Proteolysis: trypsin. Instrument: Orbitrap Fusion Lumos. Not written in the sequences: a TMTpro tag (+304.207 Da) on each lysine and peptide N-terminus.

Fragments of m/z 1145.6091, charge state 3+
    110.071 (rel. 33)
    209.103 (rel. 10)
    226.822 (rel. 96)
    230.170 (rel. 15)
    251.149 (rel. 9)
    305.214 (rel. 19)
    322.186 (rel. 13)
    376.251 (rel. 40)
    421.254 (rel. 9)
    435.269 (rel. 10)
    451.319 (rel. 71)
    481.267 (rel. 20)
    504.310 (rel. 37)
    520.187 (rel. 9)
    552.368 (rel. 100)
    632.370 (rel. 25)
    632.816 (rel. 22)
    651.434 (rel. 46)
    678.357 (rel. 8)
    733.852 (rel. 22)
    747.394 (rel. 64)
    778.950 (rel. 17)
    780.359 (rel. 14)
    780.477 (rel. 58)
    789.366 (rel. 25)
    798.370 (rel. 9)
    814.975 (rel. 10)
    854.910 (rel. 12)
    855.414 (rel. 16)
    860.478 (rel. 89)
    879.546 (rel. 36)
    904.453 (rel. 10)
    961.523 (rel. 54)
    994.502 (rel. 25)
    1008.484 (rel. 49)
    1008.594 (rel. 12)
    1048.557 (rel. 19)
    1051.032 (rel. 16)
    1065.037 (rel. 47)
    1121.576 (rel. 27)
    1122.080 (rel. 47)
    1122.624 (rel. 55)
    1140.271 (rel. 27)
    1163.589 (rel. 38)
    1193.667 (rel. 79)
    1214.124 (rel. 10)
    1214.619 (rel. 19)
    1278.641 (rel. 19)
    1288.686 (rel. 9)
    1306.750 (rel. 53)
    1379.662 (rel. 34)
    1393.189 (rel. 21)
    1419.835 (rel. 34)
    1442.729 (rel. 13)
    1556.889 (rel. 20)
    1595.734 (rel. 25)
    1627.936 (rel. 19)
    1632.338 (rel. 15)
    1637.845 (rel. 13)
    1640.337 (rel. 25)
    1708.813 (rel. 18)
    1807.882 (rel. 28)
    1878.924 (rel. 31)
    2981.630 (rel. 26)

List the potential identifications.
AQGADITSDTDSELVAHLIANEVEVTK
Confidence in the match: 0.99

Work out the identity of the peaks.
[(451.319, "y1"), (552.368, "y2"), (651.434, "y3"), (780.477, "y4"), (879.546, "y5"), (1008.594, "y6"), (1122.624, "y7"), (1193.667, "y8"), (1306.750, "y9"), (1419.835, "y10"), (1556.889, "y11"), (778.950, "y11++"), (1627.936, "y12"), (376.251, "b1"), (504.310, "b2"), (632.370, "b4"), (747.394, "b5"), (860.478, "b6"), (961.523, "b7"), (1048.557, "b8"), (1163.589, "b9"), (1379.662, "b11"), (1595.734, "b13"), (1708.813, "b14"), (1807.882, "b15"), (1878.924, "b16"), (1065.037, "b18++"), (1121.576, "b19++"), (1214.124, "b21++"), (1278.641, "b22++"), (209.103, "int AH"), (251.149, "int HL"), (322.186, "int AHL"), (421.254, "int LVAH"), (435.269, "int AHLI"), (110.071, "imm(H)"), (305.214, "tag ion"), (1122.080, "b19++ 13C"), (1214.619, "b21++ 13C")]

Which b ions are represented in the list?
b1, b2, b4, b5, b6, b7, b8, b9, b11, b13, b14, b15, b16, b18, b19, b21 and b22.